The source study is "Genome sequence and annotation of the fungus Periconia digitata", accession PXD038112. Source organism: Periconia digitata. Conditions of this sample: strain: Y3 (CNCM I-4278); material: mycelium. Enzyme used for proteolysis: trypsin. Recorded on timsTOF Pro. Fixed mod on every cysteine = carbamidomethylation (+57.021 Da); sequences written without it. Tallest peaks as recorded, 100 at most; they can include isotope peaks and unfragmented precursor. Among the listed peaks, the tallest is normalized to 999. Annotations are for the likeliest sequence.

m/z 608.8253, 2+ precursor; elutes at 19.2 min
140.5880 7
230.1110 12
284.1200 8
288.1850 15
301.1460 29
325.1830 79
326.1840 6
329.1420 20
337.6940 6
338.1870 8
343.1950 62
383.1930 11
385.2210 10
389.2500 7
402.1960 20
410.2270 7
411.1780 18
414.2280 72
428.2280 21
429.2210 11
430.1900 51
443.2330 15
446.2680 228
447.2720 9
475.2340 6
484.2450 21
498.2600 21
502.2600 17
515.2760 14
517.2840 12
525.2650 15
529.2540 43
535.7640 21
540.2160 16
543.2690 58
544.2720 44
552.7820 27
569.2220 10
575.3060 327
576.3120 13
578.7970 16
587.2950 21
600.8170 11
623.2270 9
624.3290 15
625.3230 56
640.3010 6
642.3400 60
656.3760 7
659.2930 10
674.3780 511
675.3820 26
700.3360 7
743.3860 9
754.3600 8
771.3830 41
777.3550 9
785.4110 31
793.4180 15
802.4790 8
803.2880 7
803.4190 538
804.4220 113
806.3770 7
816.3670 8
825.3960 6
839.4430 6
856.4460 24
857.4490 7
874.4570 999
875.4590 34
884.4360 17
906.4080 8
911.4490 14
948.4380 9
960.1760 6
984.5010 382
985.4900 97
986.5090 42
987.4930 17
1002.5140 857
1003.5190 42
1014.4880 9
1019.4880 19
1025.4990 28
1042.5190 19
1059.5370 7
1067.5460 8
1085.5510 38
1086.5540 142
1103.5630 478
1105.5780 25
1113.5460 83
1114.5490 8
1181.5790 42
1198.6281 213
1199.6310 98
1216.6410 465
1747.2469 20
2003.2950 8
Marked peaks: 230.1110 internal TQ, 301.1460 internal TQA, 325.1830 b3-H2O, 326.1840 b3-H2O M+1, 329.1420 internal QAE, 337.6940 y6 2+, 343.1950 b3, 389.2500 y3, 414.2280 b4, 429.2210 y8-NH3 2+, 430.1900 internal TQAE, 446.2680 y4, 447.2720 y4 M+1, 515.2760 a5, 525.2650 b5-H2O, 543.2690 b5, 575.3060 y5, 576.3120 y5 M+1, 624.3290 b6-H2O, 642.3400 b6, 674.3780 y6, 675.3820 y6 M+1, 743.3860 a7, 754.3600 b7-NH3, 771.3830 b7, 785.4110 y7-H2O, 803.4190 y7, 804.4220 y7 M+1, 856.4460 y8-H2O, 857.4490 y8-H2O M+1, 874.4570 y8, 875.4590 y8 M+1, 984.5010 y9-H2O, 985.4900 y9-NH3, 1002.5140 y9, 1003.5190 y9 M+1, 1025.4990 b10-NH3, 1085.5510 y10-H2O, 1103.5630 y10, 1216.6410 precursor
Peptide matches: {"ITQAEVEGTLR": 0.99}
Chemical formula: C51H89N15O19; Precursor error: -8.1 ppm; Explained intensity: 81%; Bond coverage: 8 of 10; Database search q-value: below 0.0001; Protein match: Elongation factor 3 (PDIGIT_LOCUS7130, A0A9W4UFS0); Species: Periconia digitata; Neutral mass: 1215.636 Da; Order taken from the database: T9-R11